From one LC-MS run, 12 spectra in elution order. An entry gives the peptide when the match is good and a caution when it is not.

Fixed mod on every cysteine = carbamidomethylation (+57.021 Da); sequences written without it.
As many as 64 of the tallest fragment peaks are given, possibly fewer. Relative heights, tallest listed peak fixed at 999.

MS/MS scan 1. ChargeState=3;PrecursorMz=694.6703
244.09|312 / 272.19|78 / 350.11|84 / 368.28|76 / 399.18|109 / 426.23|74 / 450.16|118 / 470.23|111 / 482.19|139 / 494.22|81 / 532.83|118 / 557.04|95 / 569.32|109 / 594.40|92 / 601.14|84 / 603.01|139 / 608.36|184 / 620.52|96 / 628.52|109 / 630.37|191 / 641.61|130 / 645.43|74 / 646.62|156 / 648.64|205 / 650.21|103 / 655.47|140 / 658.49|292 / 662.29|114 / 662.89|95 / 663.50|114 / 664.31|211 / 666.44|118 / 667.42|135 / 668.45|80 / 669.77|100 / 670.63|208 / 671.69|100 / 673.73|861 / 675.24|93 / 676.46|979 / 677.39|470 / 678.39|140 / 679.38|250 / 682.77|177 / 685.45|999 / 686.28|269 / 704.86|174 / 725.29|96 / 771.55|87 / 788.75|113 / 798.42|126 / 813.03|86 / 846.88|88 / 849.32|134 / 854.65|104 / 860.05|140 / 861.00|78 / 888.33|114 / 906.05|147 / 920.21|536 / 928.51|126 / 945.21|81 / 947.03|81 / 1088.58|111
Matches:
* MPRPGGGSGM(+15.99)PRPNPAMMPK [favoured]
* MPRPGGGSGMPRPNPAM(+15.99)MPK [outside chance]
* MPRPGGGSGMPRPNPAMM(+15.99)PK [outside chance]
The site of the modification is ambiguous.
From protein: Translation initiation factor IF-2 (infB, U1F7V0)
Position in protein: 295-314
Labelled peaks, assuming the first: 920.21 -> b18^2, 244.09 -> y2, 704.86 -> b14^2, 482.19 -> b4, 849.32 -> y17^2, 399.18 -> b9^2, 854.65 -> b17^2, 368.28 -> b3-NH3

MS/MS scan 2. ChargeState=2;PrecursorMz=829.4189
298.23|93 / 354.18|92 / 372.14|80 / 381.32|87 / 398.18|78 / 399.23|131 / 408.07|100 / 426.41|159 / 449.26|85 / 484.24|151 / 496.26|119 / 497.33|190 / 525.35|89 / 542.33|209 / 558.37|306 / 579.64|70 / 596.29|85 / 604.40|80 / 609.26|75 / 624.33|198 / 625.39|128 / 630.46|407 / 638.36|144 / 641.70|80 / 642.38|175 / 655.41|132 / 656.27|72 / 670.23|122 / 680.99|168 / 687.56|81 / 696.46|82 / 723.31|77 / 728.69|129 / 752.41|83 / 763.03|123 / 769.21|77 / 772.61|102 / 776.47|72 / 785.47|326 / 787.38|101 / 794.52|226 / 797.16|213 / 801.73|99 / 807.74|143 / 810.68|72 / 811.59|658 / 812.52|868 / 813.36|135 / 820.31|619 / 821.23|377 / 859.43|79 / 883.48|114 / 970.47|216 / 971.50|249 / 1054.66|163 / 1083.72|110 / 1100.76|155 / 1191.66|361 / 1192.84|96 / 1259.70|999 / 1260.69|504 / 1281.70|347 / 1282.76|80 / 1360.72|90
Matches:
* LALTPTSDTAEGPEQK [probable]
Elemental formula: C70H116N18O28
Backbone bonds with an ion: 6 of 15
From protein: ParB-like N-terminal domain-containing protein (L860_06800, A0A9X5LTC9)
Position in protein: 246-261
Order not shown by the fragments: L1-L3, T6-D8, T9-A10, G12-K16
Labelled peaks: 1259.70 -> y12, 820.31 -> precursor-H2O^2, 1260.69 -> y12 M+1, 630.46 -> y12^2, 558.37 -> y5, 971.50 -> b10, 680.99 -> y13^2, 1100.76 -> b11, 484.24 -> y4-NH3, 399.23 -> b4, 496.26 -> b5, 298.23 -> b3, 1360.72 -> y13, 381.32 -> b4-H2O, 687.56 -> y6, 859.43 -> y8

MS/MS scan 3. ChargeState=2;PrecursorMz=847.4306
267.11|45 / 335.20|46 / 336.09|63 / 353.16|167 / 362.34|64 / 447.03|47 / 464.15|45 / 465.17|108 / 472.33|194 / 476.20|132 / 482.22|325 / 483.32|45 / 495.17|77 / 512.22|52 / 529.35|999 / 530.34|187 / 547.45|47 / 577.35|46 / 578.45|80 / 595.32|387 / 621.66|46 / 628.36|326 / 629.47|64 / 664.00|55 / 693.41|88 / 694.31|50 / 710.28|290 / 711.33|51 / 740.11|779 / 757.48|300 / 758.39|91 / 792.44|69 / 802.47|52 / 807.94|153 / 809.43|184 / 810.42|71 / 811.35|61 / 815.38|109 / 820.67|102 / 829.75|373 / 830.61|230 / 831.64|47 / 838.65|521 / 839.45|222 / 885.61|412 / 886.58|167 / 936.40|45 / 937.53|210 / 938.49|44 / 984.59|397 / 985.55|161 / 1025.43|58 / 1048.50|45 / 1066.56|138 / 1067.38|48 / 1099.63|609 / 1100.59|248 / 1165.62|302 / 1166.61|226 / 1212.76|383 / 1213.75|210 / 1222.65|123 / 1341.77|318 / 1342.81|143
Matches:
* TNHEIDVQEVGPSLR [secure]
Elemental formula: C71H116N22O26
Backbone bonds with an ion: 10 of 14
Order not shown by the fragments: T1-N2, P12-R15
Labelled peaks: 529.35 -> y5, 740.11 -> y13^2, 1099.63 -> y10, 838.65 -> precursor-H2O^2, 885.61 -> y8, 984.59 -> y9, 595.32 -> b5, 1212.76 -> y11, 628.36 -> y6, 482.22 -> b4, 1341.77 -> y12, 1165.62 -> b10, 757.48 -> y7, 710.28 -> b6, 1100.59 -> y10 M+1, 1166.61 -> b10 M+1, 937.53 -> b8, 1213.75 -> y11 M+1, 472.33 -> y4, 530.34 -> y5 M+1, 809.43 -> b7, 353.16 -> b3, 886.58 -> y8 M+1, 985.55 -> y9 M+1, 1342.81 -> y12 M+1, 1066.56 -> b9, 1222.65 -> b11, 465.17 -> b4-NH3, 758.39 -> y7 M+1, 693.41 -> b6-NH3, 578.45 -> b5-NH3, 810.42 -> b7 M+1, 792.44 -> b7-NH3, 629.47 -> y6 M+1, 336.09 -> b3-NH3, 711.33 -> b6 M+1, 694.31 -> b6-NH3 M+1, 1067.38 -> b9 M+1, 335.20 -> b3-H2O, 577.35 -> b5-H2O, 464.15 -> b4-H2O, 1048.50 -> b9-H2O, 483.32 -> b4 M+1, 938.49 -> b8 M+1

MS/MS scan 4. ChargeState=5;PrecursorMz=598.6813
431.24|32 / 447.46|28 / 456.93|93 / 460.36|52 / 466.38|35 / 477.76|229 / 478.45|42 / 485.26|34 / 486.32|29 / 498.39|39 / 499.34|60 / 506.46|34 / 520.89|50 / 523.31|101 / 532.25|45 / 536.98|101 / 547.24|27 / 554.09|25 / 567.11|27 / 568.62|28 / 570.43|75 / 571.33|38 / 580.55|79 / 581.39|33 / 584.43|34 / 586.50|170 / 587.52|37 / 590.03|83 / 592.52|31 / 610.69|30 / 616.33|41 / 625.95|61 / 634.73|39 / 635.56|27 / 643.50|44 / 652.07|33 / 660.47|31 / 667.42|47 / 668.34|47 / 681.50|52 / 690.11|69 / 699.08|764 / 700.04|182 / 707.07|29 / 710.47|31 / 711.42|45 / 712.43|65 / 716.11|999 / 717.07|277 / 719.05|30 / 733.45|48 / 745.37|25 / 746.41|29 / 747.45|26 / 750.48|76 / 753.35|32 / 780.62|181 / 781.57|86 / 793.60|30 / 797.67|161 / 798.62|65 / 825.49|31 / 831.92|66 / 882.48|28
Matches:
* HM(+15.99)TIWGNHSSTQYPDLFHTEVCGKK [probable]
Elemental formula: C131H193N37O40S2
Backbone bonds with an ion: 2 of 24
Order not shown by the fragments: H1-Q12, P14-K25
Labelled peaks: 716.11 -> y12^2, 699.08 -> b12^2, 477.76 -> y12^3, 780.62 -> b13^2, 797.67 -> y13^2

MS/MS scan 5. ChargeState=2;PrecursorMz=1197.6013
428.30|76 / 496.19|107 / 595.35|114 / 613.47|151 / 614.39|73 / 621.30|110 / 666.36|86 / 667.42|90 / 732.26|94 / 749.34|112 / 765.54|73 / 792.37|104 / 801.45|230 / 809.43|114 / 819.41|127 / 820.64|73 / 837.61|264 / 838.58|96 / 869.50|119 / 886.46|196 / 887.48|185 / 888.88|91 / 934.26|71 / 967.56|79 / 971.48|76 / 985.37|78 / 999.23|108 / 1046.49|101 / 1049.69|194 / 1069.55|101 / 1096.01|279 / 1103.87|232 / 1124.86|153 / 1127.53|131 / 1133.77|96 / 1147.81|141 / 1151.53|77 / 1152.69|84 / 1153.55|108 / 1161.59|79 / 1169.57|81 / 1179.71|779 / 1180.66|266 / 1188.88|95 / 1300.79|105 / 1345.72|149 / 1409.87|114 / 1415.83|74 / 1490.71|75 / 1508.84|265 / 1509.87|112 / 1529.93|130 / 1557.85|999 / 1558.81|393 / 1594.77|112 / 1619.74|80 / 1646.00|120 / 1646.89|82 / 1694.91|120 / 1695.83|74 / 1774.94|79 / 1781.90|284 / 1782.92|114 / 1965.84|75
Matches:
* TSPLTLSHPDFAAAVHQCTGVGK [secure]
Elemental formula: C104H164N30O33S
Backbone bonds with an ion: 11 of 22
Order not shown by the fragments: T1-S2, P3-L6, P9-D10, F11-A12, C18-G22
Labelled peaks: 1557.85 -> y15, 1558.81 -> y15 M+1, 1781.90 -> y17, 1508.84 -> b15, 837.61 -> b8, 1103.87 -> y21^2, 886.46 -> y8, 1049.69 -> b10, 1124.86 -> b22^2, 613.47 -> b6, 1345.72 -> y13, 1127.53 -> y11, 819.41 -> b8-H2O, 1646.00 -> b16, 1694.91 -> y16, 869.50 -> y8-NH3, 595.35 -> b6-H2O, 1409.87 -> b14, 1782.92 -> y17 M+1, 1509.87 -> b15 M+1, 749.34 -> y7, 621.30 -> y6, 838.58 -> b8 M+1, 1188.88 -> precursor-H2O^2, 1646.89 -> b16 M+1, 1490.71 -> b15-H2O, 1695.83 -> y16 M+1, 614.39 -> b6 M+1

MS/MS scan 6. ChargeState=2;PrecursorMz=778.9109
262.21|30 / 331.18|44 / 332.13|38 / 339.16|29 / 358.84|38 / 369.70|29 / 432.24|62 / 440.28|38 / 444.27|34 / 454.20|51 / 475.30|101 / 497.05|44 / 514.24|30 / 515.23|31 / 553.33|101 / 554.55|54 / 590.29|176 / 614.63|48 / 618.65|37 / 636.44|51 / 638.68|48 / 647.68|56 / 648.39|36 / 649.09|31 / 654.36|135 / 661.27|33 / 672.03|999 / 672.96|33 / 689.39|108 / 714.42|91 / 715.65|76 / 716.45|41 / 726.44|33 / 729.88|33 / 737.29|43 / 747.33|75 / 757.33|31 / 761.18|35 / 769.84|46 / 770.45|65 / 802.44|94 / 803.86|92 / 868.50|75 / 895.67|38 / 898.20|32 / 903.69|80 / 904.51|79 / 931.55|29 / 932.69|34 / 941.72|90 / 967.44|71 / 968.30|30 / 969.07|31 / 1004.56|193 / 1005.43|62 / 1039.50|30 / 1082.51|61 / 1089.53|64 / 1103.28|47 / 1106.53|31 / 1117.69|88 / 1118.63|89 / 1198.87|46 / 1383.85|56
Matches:
* VDPQLTTLVDYHR [secure]
Elemental formula: C69H109N19O22
Backbone bonds with an ion: 8 of 12
Order not shown by the fragments: V1-D2, P3-Q4, Y11-R13
Labelled peaks: 672.03 -> y11^2, 1004.56 -> y8, 590.29 -> y4, 654.36 -> b6, 689.39 -> y5, 475.30 -> y3, 553.33 -> b5, 802.44 -> y6, 1117.69 -> y9, 868.50 -> b8, 967.44 -> b9, 1005.43 -> y8 M+1, 1082.51 -> b10, 636.44 -> b6-H2O, 440.28 -> b4, 968.30 -> b9 M+1

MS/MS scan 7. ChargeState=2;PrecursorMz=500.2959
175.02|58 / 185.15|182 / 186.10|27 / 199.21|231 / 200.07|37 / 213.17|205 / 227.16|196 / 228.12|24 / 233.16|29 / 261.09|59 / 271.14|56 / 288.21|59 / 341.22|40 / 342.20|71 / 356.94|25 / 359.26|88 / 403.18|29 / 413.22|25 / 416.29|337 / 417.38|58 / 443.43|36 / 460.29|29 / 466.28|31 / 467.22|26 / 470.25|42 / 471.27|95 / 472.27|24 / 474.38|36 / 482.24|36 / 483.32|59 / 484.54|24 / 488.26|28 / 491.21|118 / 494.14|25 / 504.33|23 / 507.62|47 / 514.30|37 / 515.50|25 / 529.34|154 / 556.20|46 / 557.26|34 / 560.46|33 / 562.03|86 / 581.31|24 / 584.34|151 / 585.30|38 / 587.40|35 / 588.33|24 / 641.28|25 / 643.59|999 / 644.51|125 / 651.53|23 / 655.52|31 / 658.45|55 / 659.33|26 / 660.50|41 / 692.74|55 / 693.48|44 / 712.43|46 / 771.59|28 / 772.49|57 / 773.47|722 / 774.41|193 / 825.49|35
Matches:
* LLDELGALR [secure]
Elemental formula: C44H78N12O14
Backbone bonds with an ion: 7 of 8
Order not shown by the fragments: none
Labelled peaks: 773.47 -> y7, 416.29 -> y4, 199.21 -> a2, 227.16 -> b2, 774.41 -> y7 M+1, 529.34 -> y5, 584.34 -> b5, 491.21 -> precursor-H2O^2, 471.27 -> b4, 359.26 -> y3, 288.21 -> y2, 417.38 -> y4 M+1, 271.14 -> y2-NH3, 658.45 -> y6, 712.43 -> b7, 341.22 -> y3-H2O, 585.30 -> b5 M+1, 825.49 -> b8, 659.33 -> y6 M+1, 472.27 -> b4 M+1

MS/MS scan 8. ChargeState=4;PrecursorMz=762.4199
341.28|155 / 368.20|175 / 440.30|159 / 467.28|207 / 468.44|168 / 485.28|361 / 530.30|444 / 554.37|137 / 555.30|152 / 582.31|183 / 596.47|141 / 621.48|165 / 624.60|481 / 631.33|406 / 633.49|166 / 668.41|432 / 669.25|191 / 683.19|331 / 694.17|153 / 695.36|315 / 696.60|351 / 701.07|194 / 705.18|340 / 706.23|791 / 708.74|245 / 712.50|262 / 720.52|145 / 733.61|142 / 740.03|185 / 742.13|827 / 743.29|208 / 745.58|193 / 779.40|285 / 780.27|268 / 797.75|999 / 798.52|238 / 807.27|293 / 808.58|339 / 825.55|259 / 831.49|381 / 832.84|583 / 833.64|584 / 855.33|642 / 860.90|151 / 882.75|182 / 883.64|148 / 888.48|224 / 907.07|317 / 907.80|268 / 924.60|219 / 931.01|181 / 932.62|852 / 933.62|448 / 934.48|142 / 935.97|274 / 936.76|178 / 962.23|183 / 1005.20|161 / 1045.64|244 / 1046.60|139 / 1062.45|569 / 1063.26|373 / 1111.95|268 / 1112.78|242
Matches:
* LGASGVNLLVNSGTVAGQSVDHLHVHVIPR [secure]
Elemental formula: C133H220N42O40
Backbone bonds with an ion: 11 of 29
From protein: HIT family protein (H641_02453, U1FDS3)
Position in protein: 74-103
Order not shown by the fragments: L1-S4, G5-V6, N7-L8, S12-T14, A16-Q18, S19-H24, H26-R30
Labelled peaks: 832.84 -> y15^2, 1062.45 -> y20^2, 485.28 -> b6, 705.18 -> y12^2, 907.07 -> y26^3, 779.40 -> y22^3, 1111.95 -> y21^2, 712.50 -> b8, 825.55 -> b9, 924.60 -> b10, 467.28 -> b6-H2O or y4-NH3, 582.31 -> b7-NH3, 882.75 -> y16^2, 368.20 -> b5-H2O or y3-NH3, 621.48 -> y5, 1005.20 -> y19^2, 720.52 -> y6

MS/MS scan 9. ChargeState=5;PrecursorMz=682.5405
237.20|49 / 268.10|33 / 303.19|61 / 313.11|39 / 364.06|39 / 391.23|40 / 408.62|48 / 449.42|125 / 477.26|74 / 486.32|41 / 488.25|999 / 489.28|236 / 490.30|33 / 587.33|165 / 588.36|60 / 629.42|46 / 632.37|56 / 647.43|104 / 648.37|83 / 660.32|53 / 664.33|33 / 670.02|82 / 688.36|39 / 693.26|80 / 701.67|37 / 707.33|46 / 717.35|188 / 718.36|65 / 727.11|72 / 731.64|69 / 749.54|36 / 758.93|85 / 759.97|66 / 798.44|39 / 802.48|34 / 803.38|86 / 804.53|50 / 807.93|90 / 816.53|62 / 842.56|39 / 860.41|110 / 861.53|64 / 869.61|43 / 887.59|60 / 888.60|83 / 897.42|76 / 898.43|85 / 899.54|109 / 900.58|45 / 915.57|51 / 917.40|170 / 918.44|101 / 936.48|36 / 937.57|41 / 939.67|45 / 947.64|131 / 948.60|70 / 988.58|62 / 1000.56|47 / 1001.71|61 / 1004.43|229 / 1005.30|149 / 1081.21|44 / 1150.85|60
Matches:
* FRHDVVDVNPHTLM(+15.99)TDIPGIFAGGDTVPSER [secure]
Elemental formula: C149H230N42O48S
Backbone bonds with an ion: 10 of 30
Order not shown by the fragments: F1-D16, P18-G19, I20-A22, S29-R31
Labelled peaks: 488.25 -> y4, 489.28 -> y4 M+1, 1004.43 -> b17^2, 917.40 -> y9, 587.33 -> y5, 947.64 -> b16^2, 860.41 -> y8, 918.44 -> y9 M+1, 803.38 -> y7, 670.02 -> b17^3, 861.53 -> y8 M+1, 588.36 -> y5 M+1, 804.53 -> y7 M+1, 1081.21 -> b19^2, 391.23 -> y3, 688.36 -> y6

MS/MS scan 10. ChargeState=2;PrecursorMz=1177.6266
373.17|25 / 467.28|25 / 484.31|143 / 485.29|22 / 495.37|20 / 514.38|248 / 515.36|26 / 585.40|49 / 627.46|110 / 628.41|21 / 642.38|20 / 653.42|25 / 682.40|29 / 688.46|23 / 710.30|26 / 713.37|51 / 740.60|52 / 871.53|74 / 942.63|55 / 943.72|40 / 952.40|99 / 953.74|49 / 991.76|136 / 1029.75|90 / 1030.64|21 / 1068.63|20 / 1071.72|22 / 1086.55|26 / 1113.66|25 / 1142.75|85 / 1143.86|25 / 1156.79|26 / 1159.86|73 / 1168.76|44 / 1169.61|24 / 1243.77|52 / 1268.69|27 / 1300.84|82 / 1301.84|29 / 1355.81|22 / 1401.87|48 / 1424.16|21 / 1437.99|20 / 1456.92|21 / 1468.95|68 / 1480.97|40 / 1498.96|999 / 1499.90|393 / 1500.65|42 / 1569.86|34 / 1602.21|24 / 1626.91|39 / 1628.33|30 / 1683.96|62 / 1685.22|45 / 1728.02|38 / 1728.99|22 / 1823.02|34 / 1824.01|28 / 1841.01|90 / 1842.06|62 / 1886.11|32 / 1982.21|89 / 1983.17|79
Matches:
* (+42.01)-TQTPNSGKPTGTLSAMLLPELR [secure]
Elemental formula: C101H172N28O34S
Backbone bonds with an ion: 14 of 21
From protein: Transcription termination factor Rho (rho, U1FFI1)
Position in protein: 2-23
Order not shown by the fragments: T1-T3, P4-S6, P19-R22
Labelled peaks: 1498.96 -> y14, 1499.90 -> y14 M+1, 514.38 -> y4, 991.76 -> y19^2, 627.46 -> y5, 1841.01 -> b18, 1029.75 -> y9, 1982.21 -> y19, 1142.75 -> y10, 1300.84 -> y12, 1983.17 -> y19 M+1, 871.53 -> y7, 1683.96 -> y16, 1842.06 -> b18 M+1, 942.63 -> y8, 740.60 -> y6, 1243.77 -> y11, 1401.87 -> y13, 1168.76 -> precursor-H2O^2, 1480.97 -> y14-H2O, 943.72 -> y8 M+1, 1626.91 -> y15, 1728.02 -> b17, 1823.02 -> b18-H2O, 1301.84 -> y12 M+1, 515.36 -> y4 M+1, 710.30 -> b7-H2O, 1143.86 -> y10 M+1, 373.17 -> b3, 653.42 -> b6-H2O, 1728.99 -> b17 M+1, 1030.64 -> y9 M+1, 628.41 -> y5 M+1

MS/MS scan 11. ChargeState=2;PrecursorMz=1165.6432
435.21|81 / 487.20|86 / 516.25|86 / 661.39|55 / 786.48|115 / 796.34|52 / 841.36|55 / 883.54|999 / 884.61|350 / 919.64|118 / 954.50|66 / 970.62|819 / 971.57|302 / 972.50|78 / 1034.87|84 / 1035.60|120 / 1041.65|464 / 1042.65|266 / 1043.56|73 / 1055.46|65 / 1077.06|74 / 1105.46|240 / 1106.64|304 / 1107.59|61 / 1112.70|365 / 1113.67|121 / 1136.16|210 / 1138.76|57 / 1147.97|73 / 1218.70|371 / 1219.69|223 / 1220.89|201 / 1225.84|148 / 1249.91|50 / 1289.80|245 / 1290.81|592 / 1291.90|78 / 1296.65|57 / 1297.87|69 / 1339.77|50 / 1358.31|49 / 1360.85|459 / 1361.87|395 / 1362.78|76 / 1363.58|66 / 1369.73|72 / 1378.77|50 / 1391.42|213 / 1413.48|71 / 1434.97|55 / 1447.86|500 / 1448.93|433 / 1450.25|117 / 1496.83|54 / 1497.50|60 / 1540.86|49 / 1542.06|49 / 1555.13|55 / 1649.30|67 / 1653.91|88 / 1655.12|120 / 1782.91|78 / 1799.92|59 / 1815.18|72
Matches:
* LAHIIELEDALAASPGNVDLLR [secure]
Elemental formula: C103H172N28O33
Backbone bonds with an ion: 12 of 21
From protein: Carbamoyl phosphate synthase large chain (carB, A0A9X5LSU7)
Position in protein: 462-483
Order not shown by the fragments: L1-I4, D9-A10, G16-V18, D19-R22
Labelled peaks: 883.54 -> y8, 970.62 -> y9, 1447.86 -> b14, 1041.65 -> y10, 1360.85 -> b13, 1448.93 -> b14 M+1, 1361.87 -> b13 M+1, 1218.70 -> b11, 1112.70 -> y11, 884.61 -> y8 M+1, 971.57 -> y9 M+1, 1042.65 -> y10 M+1, 1289.80 -> b12, 1219.69 -> b11 M+1, 1225.84 -> y12, 1113.67 -> y11 M+1, 919.64 -> b8, 786.48 -> y7, 1653.91 -> y16, 516.25 -> y4, 435.21 -> b4, 1782.91 -> y17, 1815.18 -> b18, 1540.86 -> y15

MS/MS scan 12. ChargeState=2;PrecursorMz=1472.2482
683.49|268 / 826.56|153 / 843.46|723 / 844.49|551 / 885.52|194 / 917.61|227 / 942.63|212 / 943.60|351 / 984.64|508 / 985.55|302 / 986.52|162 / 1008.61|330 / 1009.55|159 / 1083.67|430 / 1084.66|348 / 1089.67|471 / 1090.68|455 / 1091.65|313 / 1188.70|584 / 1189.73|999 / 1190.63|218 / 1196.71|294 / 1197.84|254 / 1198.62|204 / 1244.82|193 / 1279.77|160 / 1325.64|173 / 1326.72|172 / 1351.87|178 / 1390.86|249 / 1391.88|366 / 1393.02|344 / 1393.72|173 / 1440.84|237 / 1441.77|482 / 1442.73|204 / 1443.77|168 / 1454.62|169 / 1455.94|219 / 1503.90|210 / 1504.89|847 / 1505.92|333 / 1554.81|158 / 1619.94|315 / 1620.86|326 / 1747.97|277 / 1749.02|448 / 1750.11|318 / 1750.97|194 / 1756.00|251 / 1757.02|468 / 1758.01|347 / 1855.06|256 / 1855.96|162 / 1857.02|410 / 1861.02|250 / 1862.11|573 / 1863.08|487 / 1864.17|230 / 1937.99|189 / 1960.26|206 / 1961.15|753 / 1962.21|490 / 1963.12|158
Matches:
* LEYAGVDHVVIEDLSDVFVCPLLQGR [probable]
Elemental formula: C132H207N33O41S
Backbone bonds with an ion: 12 of 25
Order not shown by the fragments: L1-H8, S15-D16, P21-R26
Labelled peaks: 843.46 -> y7, 1188.70 -> y10, 984.64 -> b9, 1089.67 -> y9, 1083.67 -> b10, 1084.66 -> b10 M+1, 985.55 -> b9 M+1, 1196.71 -> b11, 1747.97 -> y15, 683.49 -> y6, 1855.06 -> b17, 1197.84 -> b11 M+1, 1756.00 -> b16, 1861.02 -> y16, 1390.86 -> y12, 1440.84 -> b13, 942.63 -> y8, 1503.90 -> y13, 1960.26 -> y17, 885.52 -> b8, 1325.64 -> b12, 1326.72 -> b12 M+1, 1855.96 -> b17 M+1, 826.56 -> y7-NH3

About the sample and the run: Taxon: Cutibacterium granulosum DSM 20700. The proteins had been digested by trypsin. For these measurements the instrument was Orbitrap Fusion Lumos and fragmentation was done by CID. Low-resolution MS/MS; allow 0.5 m/z on fragment masses.